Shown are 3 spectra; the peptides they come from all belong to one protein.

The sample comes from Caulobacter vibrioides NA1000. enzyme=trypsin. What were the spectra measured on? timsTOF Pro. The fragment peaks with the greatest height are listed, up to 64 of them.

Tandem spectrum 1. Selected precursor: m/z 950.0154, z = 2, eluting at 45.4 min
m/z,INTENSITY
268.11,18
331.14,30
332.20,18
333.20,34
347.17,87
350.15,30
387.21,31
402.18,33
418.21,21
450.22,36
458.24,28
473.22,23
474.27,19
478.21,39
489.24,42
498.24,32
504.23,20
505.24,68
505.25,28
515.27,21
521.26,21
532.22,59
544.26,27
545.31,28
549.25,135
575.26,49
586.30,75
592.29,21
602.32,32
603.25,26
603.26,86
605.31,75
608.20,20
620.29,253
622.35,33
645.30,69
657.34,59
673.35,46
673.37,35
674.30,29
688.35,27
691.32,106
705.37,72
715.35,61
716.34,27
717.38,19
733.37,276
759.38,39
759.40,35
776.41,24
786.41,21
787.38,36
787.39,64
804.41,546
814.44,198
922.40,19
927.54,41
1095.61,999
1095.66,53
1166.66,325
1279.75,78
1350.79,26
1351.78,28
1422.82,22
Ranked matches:
- FAQMAALAPALPLVGGDTR - 99%
Explained peaks:
  1095.61 y11
  804.41 b8
  1166.66 y12
  733.37 b7
  620.29 b6
  814.44 y8
  549.25 b5
  347.17 b3
  603.26 b6-NH3
  1279.75 y13
  586.30 y6-H2O
  705.37 a7
  505.24 y5
  715.35 b7-H2O
  532.22 b5-NH3
  927.54 y9
  478.21 b4
  787.38 b8-NH3
  402.18 internal AQMA
  387.21 internal MAAL
  331.14 internal AQM
  716.34 b7-NH3
  1350.79 y14
  786.41 b8-H2O
  521.26 a5
  717.38 y7

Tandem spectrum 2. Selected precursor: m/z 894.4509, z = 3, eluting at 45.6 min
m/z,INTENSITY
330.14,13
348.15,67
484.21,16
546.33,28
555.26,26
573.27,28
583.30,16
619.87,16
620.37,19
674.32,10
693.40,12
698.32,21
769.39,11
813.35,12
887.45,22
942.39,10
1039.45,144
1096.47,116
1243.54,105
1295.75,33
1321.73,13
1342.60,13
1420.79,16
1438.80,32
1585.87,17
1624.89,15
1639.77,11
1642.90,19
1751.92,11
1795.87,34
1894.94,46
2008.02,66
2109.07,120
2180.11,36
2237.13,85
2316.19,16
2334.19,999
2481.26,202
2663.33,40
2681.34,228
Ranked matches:
- EAFPGATIVRPSIVFGPEDDFFNR - 99%
Explained peaks:
  2334.19 y21
  2681.34 prec
  2481.26 y22
  1039.45 y8
  2109.07 y18
  1096.47 y9
  1243.54 y10
  2237.13 y20
  348.15 b3
  2008.02 y17
  1894.94 y16
  2180.11 y19
  1795.87 y15
  1438.80 b14
  573.27 b6
  555.26 b6-H2O
  698.32 y5
  1642.90 b16
  1585.87 b15
  583.30 y4
  1420.79 b14-H2O
  2316.19 y21-H2O
  484.21 b5-H2O
  1624.89 b16-H2O
  330.14 b3-H2O
  1342.60 y11
  1321.73 b13-H2O
  813.35 y6
  769.39 b8-H2O
  1639.77 y14
  674.32 b7
  942.39 y7

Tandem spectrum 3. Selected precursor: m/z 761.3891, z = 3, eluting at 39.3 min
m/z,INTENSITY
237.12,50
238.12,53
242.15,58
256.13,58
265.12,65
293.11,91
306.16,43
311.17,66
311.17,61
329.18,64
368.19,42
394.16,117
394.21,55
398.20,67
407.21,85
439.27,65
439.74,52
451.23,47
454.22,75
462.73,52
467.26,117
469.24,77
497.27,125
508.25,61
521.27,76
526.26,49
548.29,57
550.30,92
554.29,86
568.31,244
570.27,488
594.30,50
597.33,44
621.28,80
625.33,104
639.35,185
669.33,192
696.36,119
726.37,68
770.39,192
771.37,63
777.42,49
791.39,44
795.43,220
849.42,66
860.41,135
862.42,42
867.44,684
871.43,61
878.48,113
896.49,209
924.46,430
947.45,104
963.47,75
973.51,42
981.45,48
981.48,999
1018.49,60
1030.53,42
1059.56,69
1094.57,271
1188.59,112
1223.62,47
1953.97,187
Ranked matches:
- AVASPAAAGVTYELGGPTVYTMR - 99%
Explained peaks:
  981.48 y9
  867.44 y7
  570.27 y4
  924.46 y8
  1094.57 y10
  568.31 b7
  795.43 b10
  896.49 b11
  770.39 y6
  669.33 y5
  1953.97 y19
  639.35 b8
  497.27 b6
  696.36 b9
  394.16 internal TYE
  467.26 internal PAAAGV
  878.48 b11-H2O
  1188.59 b13
  550.30 b7-H2O
  293.11 internal YE
  407.21 y3
  963.47 y9-H2O
  454.22 y8-NH3²⁺
  1059.56 b12
  849.42 y7-H2O
  265.12 internal TY
  329.18 b4
  311.17 b4-H2O
  256.13 internal ASP
  242.15 b3
  238.12 internal ASP-H2O
  462.73 y8²⁺
  237.12 internal TY-CO
  777.42 b10-H2O
  1223.62 y11
  306.16 y2
  368.19 internal PAAAG

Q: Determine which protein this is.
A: NADH-ubiquinone oxidoreductase subunit (CCNA_03718, A0A0H3CCA7).

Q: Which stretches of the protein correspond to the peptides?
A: EAFPGATIVRPSIVFGPEDDFFNR (141-164), FAQMAALAPALPLVGGDTR (165-183), AVASPAAAGVTYELGGPTVYTMR (199-221).

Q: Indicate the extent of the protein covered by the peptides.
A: 66 of 319 residues, which is 21%.